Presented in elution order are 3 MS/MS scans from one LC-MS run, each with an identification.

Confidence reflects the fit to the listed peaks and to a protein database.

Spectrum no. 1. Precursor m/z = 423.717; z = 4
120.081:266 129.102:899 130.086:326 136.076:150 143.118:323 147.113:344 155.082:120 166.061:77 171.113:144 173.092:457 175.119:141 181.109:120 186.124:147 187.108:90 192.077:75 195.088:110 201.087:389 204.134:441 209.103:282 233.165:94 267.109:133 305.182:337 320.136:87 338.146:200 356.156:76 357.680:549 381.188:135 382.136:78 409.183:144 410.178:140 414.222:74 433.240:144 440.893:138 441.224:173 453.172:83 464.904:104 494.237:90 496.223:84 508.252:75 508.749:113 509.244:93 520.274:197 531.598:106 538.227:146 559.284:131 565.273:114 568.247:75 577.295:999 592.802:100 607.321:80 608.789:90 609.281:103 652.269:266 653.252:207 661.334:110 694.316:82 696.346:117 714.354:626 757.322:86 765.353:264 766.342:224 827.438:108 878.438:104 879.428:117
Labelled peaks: 577.295 y_7, 129.102 y_1-H2O, 714.354 y_8, 357.680 y_8(2+), 173.092 internal AT, 204.134 y_2, 201.087 internal AE, 147.113 y_1, 305.182 y_3, 130.086 y_1-NH3, 143.118 a_2, 209.103 internal AH, 338.146 internal EAH, 520.274 y_6, 441.224 y_13(3+), 186.124 y_2-H2O, 171.113 b_2, 409.183 internal AEAH, 433.240 y_5, 381.188 y_15(4+), 267.109 internal HE, 559.284 y_7-H2O, 155.082 internal AT-H2O, 181.109 internal AH-CO, 696.346 y_8-H2O, 661.334 y_13(2+), 195.088 internal HG, 827.438 y_9, 531.598 y_16(3+), 464.904 y_14(3+), 592.802 y_12(2+), 187.108 y_2-NH3, 320.136 internal EAH-H2O, 453.172 internal AHEN[+0.9840], 382.136 internal HEN[+0.9840], 508.252 b_5, 414.222 y_9(2+)
Proposed peptides:
1. VAEAHEN[+0.9840]IIHGSGATGK [0.98]

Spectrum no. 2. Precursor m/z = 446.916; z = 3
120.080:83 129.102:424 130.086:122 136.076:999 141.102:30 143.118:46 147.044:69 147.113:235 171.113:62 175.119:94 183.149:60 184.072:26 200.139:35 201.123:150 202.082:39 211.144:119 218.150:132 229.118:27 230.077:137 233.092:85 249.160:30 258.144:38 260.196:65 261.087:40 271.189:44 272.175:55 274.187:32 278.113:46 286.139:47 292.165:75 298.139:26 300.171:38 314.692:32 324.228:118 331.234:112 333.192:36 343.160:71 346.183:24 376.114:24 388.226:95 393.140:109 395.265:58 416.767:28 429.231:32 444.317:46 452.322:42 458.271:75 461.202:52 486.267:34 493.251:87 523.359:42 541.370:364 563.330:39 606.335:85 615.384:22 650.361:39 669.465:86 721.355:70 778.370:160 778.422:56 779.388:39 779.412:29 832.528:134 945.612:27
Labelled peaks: 136.076 Imm-Y, 129.102 y_1-H2O, 541.370 y_5, 147.113 y_1, 201.123 y_2-NH3, 230.077 internal ND, 832.528 y_7, 218.150 y_2, 130.086 y_1-NH3, 211.144 internal PL, 324.228 internal PLL, 331.234 y_3, 393.140 b_3, 669.465 y_6, 292.165 internal YK, 343.160 internal NDI, 183.149 internal PL-CO, 395.265 internal PLLA, 278.113 b_2, 444.317 y_4, 271.189 y_5(2+), 452.322 internal KPLL, 261.087 b_2-NH3, 202.082 internal ND-CO, 200.139 y_2-H2O, 416.767 y_7(2+), 229.118 internal DI, 945.612 y_8, 376.114 b_3-NH3
Proposed peptides:
1. YNDIYKPLLAK isolated at M+1 [0.85]

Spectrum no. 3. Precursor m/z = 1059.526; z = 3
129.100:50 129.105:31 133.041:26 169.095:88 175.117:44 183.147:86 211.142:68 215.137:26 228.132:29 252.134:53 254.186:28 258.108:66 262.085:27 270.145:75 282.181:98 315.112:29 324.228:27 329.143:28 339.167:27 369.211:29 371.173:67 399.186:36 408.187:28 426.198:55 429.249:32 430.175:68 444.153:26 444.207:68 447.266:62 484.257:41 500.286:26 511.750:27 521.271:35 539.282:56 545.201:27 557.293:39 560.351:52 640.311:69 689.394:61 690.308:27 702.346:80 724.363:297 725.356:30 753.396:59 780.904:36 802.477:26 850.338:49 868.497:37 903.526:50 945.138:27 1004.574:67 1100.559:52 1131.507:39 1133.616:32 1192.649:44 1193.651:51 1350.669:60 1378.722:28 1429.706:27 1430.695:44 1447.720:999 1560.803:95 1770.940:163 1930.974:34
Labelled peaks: 1447.720 y_13, 724.363 y_13(2+), 1770.940 y_16, 282.181 internal PAI, 1560.803 y_14, 270.145 internal TPA, 640.311 internal PATC[+57.0215]PI, 211.142 internal PI, 430.175 internal PATC[+57.0215], 444.207 b_5, 371.173 internal C[+57.0215]PI, 1004.574 y_9, 258.108 b_3-H2O, 447.266 y_4, 689.394 y_6, 1350.669 y_12, 539.282 b_6-H2O, 426.198 b_5-H2O, 252.134 internal TPA-H2O, 1100.559 y_20(2+), 560.351 y_5, 903.526 y_8, 1430.695 y_13-NH3, 175.117 y_1, 484.257 internal C[+57.0215]PII, 557.293 b_6, 780.904 y_14(2+), 1930.974 y_17, 429.249 internal PAIF, 1133.616 y_10, 315.112 internal PGC[+57.0215], 545.201 internal PGC[+57.0215]ET, 324.228 internal PII, 1429.706 y_13-H2O, 262.085 internal TC[+57.0215], 500.286 internal PAIFA, 444.153 internal PGC[+57.0215]E, 802.477 y_7, 215.137 internal TI
Proposed peptides:
1. SSTPAIFASDPATC[+57.0215]PIIPGC[+57.0215]ETTIEISKGR [0.99]

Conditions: organism=Homo sapiens. Experimental condition: clinical group: histologically normal; time: fetal; material: liver; extract: basic reversed-phase peptide fractionation; method: basic reversed-phase fractionation, LTQ Orbitrap Elite; fraction: 31. The digesting enzyme was trypsin. Method used for fragmentation: HCD.